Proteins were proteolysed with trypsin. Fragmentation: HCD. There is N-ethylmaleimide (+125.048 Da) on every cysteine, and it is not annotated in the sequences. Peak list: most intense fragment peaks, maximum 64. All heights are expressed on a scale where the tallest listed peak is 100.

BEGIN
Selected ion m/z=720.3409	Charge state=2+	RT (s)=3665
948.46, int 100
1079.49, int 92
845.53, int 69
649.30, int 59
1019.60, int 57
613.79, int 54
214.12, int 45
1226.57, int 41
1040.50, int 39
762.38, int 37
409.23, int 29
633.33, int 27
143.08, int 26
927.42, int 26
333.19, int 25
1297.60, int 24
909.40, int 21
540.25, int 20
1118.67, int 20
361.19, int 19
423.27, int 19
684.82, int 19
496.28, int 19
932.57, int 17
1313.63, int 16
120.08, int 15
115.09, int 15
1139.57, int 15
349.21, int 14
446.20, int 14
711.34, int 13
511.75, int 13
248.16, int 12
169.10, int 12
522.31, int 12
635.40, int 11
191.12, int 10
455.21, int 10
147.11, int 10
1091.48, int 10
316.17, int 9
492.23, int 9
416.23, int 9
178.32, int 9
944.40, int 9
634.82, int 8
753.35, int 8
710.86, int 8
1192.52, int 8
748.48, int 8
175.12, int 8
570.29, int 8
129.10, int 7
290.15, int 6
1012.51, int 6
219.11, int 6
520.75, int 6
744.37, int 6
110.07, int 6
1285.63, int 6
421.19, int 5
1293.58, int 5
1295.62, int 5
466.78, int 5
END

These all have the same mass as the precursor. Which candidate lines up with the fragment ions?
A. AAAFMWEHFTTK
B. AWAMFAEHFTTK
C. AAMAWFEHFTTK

A

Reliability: very high
Annotated peaks: 110.07 -> immonium H; 115.09 -> a2+; 120.08 -> immonium F; 129.10 -> y1-H2O+; 143.08 -> b2+; 147.11 -> y1+; 191.12 -> internal AF-CO; 214.12 -> b3+; 219.11 -> internal AF; 248.16 -> y2+; 290.15 -> internal AAF; 333.19 -> a4+; 349.21 -> y3+; 361.19 -> b4+; 421.19 -> internal AAFM; 492.23 -> b5+; 496.28 -> y4+; 540.25 -> y8++; 613.79 -> y9++; 633.33 -> y5+; 649.30 -> y10++; 684.82 -> y11++; 711.34 -> precursor-H2O++; 744.37 -> y6-H2O+; 762.38 -> y6+; 944.40 -> b8+; 948.46 -> y7+; 1079.49 -> y8+; 1091.48 -> b9+; 1192.52 -> b10+; 1226.57 -> y9+; 1293.58 -> b11+; 1297.60 -> y10+